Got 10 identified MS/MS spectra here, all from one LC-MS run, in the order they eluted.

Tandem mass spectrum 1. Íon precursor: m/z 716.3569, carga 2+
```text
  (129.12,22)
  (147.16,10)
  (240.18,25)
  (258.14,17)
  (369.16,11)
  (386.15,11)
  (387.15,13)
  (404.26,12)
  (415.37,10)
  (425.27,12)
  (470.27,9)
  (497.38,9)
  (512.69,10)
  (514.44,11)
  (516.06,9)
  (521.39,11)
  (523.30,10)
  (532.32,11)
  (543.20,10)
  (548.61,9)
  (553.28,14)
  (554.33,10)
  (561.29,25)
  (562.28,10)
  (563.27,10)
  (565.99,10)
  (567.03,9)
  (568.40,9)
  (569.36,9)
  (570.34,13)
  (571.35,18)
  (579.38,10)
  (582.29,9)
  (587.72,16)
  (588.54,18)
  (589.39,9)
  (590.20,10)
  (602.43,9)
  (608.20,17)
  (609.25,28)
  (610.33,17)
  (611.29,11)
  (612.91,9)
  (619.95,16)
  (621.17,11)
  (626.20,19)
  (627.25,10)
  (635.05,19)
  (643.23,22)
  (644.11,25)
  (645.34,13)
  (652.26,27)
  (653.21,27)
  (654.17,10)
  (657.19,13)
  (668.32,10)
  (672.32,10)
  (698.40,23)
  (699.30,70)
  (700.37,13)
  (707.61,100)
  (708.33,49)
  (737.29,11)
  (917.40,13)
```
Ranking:
  EQEKEQQKQEK (prob. 0.99)
Elemental formula: C58H98N18O24 | Calculated monoisotopic mass: 1430.7001 Da
Peaks accounted for: {"y1": 147.16, "y3": 404.26, "y4": 532.32, "y7": 917.40, "b2": 258.14, "b3": 387.15, "y1-H2O": 129.12, "b2-H2O": 240.18, "b3-H2O": 369.16, "b4-H2O": 497.38, "b5-H2O": 626.20, "parent-H2O 2+": 707.61, "parent-NH3 2+": 708.33}

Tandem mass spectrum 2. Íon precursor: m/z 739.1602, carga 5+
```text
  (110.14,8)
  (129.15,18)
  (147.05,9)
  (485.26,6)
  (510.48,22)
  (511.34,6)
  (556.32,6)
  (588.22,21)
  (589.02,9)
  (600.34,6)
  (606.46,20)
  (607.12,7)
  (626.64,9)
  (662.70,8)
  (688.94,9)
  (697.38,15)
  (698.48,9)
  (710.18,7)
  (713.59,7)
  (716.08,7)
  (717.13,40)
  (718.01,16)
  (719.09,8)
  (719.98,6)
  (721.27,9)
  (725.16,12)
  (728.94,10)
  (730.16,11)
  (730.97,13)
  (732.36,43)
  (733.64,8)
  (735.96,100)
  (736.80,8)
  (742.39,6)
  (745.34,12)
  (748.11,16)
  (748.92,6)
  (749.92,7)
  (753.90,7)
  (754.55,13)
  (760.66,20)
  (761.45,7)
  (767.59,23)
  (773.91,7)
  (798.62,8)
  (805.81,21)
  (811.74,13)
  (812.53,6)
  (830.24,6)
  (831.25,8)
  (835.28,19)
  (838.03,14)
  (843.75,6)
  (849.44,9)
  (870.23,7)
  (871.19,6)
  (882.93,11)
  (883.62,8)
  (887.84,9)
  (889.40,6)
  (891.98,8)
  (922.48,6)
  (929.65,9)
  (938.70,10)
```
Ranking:
  ESEKSLENETLNKEEDC[Carbamidomethyl]HSPTSKPPKPDQPLK (prob. 0.90)
Elemental formula: C155H251N43O59S | Calculated monoisotopic mass: 3690.7683 Da
Peaks accounted for: {"y1": 147.05, "y4": 485.26, "y5": 600.34, "y6": 697.38, "y8": 922.48, "y9 2+": 510.48, "y13 2+": 717.13, "y14 2+": 760.66, "y16 3+": 606.46, "y19 3+": 730.97, "y21 3+": 811.74, "y23 3+": 882.93, "b16 2+": 938.70, "y1-H2O": 129.15, "b16-H2O 2+": 929.65, "a8": 889.40, "y22 3+ or b22 3+": 849.44, "parent-H2O 5+": 735.96, "H immonium": 110.14, "y6 13C": 698.48}

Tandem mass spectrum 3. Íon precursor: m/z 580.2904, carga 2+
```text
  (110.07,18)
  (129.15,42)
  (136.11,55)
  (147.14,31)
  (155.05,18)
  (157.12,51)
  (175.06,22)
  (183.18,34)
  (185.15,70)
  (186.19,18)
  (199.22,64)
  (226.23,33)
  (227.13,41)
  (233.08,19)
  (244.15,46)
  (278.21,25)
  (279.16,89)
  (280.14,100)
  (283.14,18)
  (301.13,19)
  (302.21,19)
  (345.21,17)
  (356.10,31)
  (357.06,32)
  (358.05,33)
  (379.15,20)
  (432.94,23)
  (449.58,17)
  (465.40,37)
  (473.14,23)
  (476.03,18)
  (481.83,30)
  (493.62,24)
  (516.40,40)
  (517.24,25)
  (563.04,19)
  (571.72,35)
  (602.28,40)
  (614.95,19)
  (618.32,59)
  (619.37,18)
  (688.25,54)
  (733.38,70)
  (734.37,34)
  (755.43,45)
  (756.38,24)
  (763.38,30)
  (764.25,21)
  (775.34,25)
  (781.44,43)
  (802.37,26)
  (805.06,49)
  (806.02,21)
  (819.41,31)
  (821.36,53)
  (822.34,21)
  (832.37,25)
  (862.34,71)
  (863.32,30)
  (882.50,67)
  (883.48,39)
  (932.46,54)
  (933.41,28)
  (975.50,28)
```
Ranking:
  YNTYTQTLR (prob. 0.90)
Elemental formula: C51H78N14O17 | Calculated monoisotopic mass: 1158.5669 Da
Peaks accounted for: {"y1": 175.06, "y5": 618.32, "y6": 781.44, "y7": 882.50, "b2": 278.21, "b3": 379.15, "y1-H2O": 157.12, "parent-H2O 2+": 571.72, "y5 13C": 619.37, "y7 13C": 883.48}

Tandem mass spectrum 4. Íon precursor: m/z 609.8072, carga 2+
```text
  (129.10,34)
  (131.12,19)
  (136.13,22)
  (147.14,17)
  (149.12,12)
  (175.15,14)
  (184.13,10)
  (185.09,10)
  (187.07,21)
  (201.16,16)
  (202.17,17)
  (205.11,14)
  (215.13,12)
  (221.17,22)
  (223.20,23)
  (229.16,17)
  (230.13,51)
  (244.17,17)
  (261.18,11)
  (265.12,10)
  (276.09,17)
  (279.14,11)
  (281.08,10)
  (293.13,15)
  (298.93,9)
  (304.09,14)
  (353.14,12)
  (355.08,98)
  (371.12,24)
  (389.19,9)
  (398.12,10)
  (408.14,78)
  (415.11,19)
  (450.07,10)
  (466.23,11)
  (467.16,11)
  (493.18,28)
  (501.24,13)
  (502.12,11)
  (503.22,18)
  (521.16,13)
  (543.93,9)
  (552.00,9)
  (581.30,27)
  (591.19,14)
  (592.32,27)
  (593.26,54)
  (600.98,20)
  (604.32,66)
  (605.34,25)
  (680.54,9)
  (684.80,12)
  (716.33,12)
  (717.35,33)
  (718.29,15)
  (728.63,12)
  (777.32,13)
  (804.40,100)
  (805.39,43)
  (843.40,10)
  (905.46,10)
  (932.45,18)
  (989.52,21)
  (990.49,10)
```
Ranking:
  NDGQSITNITR (prob. 0.99)
Elemental formula: C48H83N17O20 | Calculated monoisotopic mass: 1217.6000 Da
Peaks accounted for: {"y1": 175.15, "y2": 276.09, "y3": 389.19, "y4": 503.22, "y5": 604.32, "y6": 717.35, "y7": 804.40, "y8": 932.45, "y9": 989.52, "b2": 230.13, "b4": 415.11, "b7": 716.33, "b4-NH3": 398.12, "parent-H2O 2+": 600.98, "y5 13C": 605.34, "y6 13C": 718.29, "y7 13C": 805.39, "y9 13C": 990.49}

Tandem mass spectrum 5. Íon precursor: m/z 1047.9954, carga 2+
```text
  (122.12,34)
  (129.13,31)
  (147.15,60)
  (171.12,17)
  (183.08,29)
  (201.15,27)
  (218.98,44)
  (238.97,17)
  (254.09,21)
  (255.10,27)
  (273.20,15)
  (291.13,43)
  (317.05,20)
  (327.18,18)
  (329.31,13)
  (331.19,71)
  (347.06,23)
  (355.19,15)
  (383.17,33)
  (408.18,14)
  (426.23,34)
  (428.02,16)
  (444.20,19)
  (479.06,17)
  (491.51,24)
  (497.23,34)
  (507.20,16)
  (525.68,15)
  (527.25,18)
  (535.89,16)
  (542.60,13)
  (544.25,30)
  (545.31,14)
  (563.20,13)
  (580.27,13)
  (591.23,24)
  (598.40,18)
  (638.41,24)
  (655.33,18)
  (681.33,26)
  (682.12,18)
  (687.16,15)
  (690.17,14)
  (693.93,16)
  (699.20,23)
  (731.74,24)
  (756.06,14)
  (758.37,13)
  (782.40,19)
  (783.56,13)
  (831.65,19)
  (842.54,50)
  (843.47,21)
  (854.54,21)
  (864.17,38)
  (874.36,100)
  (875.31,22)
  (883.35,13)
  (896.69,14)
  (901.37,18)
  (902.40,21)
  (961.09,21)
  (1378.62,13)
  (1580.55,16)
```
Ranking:
  ATVTAATTTTGSASPGEMEPSK (prob. 0.90)
Elemental formula: C85H143N23O36S | Calculated monoisotopic mass: 2093.9787 Da
Peaks accounted for: {"y1": 147.15, "y3": 331.19, "y5": 591.23, "y8": 874.36, "y14": 1378.62, "y16": 1580.55, "b5": 444.20, "y1-H2O": 129.13, "b3-H2O": 254.09, "b4-H2O": 355.19, "b5-H2O": 426.23, "b6-H2O": 497.23, "b7-H2O": 598.40, "b8-H2O": 699.20, "b10-H2O": 901.37, "y8 13C": 875.31}

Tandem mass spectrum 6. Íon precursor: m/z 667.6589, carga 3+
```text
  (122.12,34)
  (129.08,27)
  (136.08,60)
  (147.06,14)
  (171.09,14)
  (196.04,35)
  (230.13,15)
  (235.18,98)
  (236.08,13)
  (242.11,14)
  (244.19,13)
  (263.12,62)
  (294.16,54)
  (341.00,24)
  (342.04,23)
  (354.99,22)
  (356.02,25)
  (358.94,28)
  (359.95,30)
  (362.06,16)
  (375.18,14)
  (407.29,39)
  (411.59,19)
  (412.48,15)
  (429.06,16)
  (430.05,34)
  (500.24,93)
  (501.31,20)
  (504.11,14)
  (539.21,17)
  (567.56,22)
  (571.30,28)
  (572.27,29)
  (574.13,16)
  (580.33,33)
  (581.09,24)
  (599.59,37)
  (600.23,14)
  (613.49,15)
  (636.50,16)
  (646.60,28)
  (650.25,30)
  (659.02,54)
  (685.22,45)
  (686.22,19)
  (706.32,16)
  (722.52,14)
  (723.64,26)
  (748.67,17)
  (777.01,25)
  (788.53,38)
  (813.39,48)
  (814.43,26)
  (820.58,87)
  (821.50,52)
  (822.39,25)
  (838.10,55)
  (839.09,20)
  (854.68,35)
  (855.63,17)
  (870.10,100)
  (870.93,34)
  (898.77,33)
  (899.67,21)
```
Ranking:
  YVVSGSKDETIHIYDM[Oxidation]K (prob. 0.99)
Elemental formula: C88H137N21O30S | Calculated monoisotopic mass: 1999.9561 Da
Peaks accounted for: {"y1": 147.06, "y2": 294.16, "y4": 572.27, "y5": 685.22, "y12 2+": 748.67, "y13 2+": 777.01, "y14 2+": 820.58, "y15 2+": 870.10, "y15 3+": 580.33, "b2": 263.12, "b3": 362.06, "b12 2+": 659.02, "b15 2+": 854.68, "y1-H2O": 129.08, "a2": 235.18, "Y immonium": 136.08, "y5 13C": 686.22}

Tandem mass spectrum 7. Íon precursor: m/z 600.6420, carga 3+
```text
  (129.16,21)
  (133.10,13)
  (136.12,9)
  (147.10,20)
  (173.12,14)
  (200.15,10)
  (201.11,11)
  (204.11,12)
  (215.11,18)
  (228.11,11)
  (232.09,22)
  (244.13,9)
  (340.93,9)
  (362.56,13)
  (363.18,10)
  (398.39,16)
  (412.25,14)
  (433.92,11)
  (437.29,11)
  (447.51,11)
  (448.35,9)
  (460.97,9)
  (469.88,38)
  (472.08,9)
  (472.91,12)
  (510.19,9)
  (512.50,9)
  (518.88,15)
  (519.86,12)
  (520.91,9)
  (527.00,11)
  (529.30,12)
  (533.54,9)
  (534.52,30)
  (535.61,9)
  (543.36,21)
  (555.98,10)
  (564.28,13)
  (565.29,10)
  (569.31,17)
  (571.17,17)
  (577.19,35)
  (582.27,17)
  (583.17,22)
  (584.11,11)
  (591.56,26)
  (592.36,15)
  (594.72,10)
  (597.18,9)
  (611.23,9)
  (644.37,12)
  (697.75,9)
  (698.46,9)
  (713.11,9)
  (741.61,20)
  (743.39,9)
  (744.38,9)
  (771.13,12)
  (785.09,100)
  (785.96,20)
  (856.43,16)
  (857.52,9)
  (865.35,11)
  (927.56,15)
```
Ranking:
  AC[Carbamidomethyl]SSSDKHALVTPWLK (prob. 0.99)
Elemental formula: C79H126N22O24S | Calculated monoisotopic mass: 1798.9036 Da
Peaks accounted for: {"y1": 147.10, "y4": 543.36, "y5": 644.37, "y6": 743.39, "y7": 856.43, "y8": 927.56, "y13 2+": 741.61, "y14 2+": 785.09, "y15 3+": 577.19, "b2": 232.09, "b8 2+": 437.29, "b9 2+": 472.91, "b10 2+": 529.30, "b14 2+": 771.13, "a2": 204.11, "parent-H2O 3+": 594.72, "y7 13C": 857.52}

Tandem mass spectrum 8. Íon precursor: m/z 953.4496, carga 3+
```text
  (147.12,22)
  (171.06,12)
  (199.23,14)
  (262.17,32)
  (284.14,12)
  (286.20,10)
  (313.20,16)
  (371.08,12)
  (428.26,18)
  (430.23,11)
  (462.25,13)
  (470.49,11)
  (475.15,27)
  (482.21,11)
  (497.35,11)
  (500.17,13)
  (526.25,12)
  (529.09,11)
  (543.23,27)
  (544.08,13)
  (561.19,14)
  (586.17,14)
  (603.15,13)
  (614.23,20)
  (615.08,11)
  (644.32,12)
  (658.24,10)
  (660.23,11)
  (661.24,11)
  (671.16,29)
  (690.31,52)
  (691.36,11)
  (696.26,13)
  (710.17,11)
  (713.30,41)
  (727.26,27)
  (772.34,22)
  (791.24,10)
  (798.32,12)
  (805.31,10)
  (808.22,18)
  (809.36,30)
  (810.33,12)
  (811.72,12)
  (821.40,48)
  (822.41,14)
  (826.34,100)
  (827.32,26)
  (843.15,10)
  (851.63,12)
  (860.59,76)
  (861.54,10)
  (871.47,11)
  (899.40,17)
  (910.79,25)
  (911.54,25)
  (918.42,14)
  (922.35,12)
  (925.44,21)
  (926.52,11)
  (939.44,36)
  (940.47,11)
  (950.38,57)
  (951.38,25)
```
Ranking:
  LPADSENVLVTPSQDDQVEMSQNVDK (prob. 0.99)
Elemental formula: C118H192N32O48S | Calculated monoisotopic mass: 2857.3287 Da
Peaks accounted for: {"y1": 147.12, "y2": 262.17, "y4": 475.15, "y5": 603.15, "y6": 690.31, "y7": 821.40, "y8": 950.38, "y15 2+": 860.59, "y16 2+": 910.79, "b7": 727.26, "b8": 826.34, "b9": 939.44, "b8-NH3": 809.36, "a8": 798.32, "y6 13C": 691.36, "b8-NH3 13C": 810.33, "y7 13C": 822.41, "b8 13C": 827.32, "b9 13C": 940.47, "y8 13C": 951.38}

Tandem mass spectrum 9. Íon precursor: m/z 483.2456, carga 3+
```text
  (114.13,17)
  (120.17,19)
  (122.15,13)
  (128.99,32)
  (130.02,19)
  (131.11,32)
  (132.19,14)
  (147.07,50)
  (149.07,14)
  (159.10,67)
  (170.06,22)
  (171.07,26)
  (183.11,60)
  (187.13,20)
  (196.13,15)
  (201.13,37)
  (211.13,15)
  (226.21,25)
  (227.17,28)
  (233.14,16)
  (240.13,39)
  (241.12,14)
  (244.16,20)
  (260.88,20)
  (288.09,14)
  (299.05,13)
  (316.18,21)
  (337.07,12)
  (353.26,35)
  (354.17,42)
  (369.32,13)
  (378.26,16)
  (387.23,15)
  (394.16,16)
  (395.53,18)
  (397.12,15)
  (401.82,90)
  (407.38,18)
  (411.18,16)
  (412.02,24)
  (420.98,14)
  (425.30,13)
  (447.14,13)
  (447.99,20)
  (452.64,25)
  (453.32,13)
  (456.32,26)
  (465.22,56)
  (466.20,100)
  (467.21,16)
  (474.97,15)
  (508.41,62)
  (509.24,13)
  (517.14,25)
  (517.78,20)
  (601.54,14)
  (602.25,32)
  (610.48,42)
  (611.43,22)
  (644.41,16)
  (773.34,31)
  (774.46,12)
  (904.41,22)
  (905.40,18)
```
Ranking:
  EQEMGSLRAELGK (prob. 0.90)
Elemental formula: C59H102N18O22S | Calculated monoisotopic mass: 1446.7137 Da
Peaks accounted for: {"y1": 147.07, "y3 2+": 159.10, "y5": 517.14, "y6 2+": 337.07, "b3": 387.23, "y2-NH3": 187.13, "b2-H2O": 240.13, "b8 2+ or y9 2+": 466.20}

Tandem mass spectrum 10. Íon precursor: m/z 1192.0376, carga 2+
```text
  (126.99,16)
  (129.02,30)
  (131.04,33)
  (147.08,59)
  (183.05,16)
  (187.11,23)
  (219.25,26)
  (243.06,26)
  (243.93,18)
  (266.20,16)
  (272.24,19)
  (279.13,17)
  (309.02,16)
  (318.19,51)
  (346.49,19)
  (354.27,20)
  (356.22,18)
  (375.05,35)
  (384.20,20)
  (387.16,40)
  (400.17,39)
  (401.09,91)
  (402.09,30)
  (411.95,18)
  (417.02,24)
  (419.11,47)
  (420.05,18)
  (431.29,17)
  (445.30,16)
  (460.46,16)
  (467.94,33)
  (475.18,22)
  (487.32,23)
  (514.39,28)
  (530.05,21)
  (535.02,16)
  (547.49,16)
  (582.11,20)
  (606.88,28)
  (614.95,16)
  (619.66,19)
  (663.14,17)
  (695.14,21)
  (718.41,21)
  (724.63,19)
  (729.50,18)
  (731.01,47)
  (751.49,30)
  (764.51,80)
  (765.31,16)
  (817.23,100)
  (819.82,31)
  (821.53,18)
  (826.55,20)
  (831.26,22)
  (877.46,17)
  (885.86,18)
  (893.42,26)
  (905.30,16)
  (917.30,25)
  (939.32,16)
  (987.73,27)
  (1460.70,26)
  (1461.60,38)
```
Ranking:
  WMTIEFDPQC[Carbamidomethyl]GTAQSEDVIR (prob. 0.90)
Elemental formula: C102H155N27O35S2 | Calculated monoisotopic mass: 2382.0620 Da
Peaks accounted for: {"y3": 387.16, "y6": 718.41, "y8": 917.30, "y13": 1460.70, "y13 2+": 731.01, "b2": 318.19, "b3": 419.11, "b3-H2O": 401.09, "b4-H2O": 514.39, "b7-H2O": 905.30, "b3-H2O 13C": 402.09, "b3 13C": 420.05}

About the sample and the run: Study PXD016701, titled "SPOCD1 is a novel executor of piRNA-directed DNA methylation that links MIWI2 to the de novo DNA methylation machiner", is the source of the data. The biological material was derived from Mus musculus. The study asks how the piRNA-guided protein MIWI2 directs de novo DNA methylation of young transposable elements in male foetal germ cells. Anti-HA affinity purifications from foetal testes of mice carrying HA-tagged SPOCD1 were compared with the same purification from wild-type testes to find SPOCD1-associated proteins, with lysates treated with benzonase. E16.5 foetal testes (50 per replicate) lysed hypotonically, benzonase-treated, anti-HA magnetic bead IP, Rapigest elution, trypsin digestion, STAGE-tip desalting; nanoLC (50 cm EasySpray) on Orbitrap Fusion Lumos, label-free DDA. Sample details: material: foetal testis; time: embryonic day 16.5; genotype: wild type; treatment: benzonase; extract: anti-HA immunoprecipitation. Peptides were produced with trypsin as the protease. Acquired on Orbitrap Fusion Lumos with HCD. Fragment tolerance: 0.5 m/z.